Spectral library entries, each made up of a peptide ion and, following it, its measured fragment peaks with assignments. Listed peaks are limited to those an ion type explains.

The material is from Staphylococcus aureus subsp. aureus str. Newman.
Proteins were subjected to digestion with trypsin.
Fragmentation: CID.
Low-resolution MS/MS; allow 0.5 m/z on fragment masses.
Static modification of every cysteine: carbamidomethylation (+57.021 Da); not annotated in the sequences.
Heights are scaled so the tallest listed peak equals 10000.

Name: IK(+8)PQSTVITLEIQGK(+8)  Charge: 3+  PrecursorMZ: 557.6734
m/z=398.9; y=2537; ion=y7++
m/z=453.4; y=3889; ion=y4
m/z=455.4; y=2422; ion=y8++
m/z=479.9; y=2448; ion=b9-H2O++
m/z=488.8; y=2156; ion=b9++
m/z=534.5; y=2406; ion=a5
m/z=536.5; y=2289; ion=b10-H2O++
m/z=582.4; y=10000; ion=y5
m/z=601.0; y=1510; ion=b11-H2O++
m/z=657.7; y=1329; ion=b12-H2O++
m/z=695.5; y=5117; ion=y6
m/z=711.5; y=2209; ion=y13++
m/z=762.6; y=3662; ion=b7
m/z=796.6; y=5820; ion=y7
m/z=875.7; y=3022; ion=b8
m/z=909.7; y=1522; ion=y8
m/z=976.8; y=1371; ion=b9
Assignment confidence: very high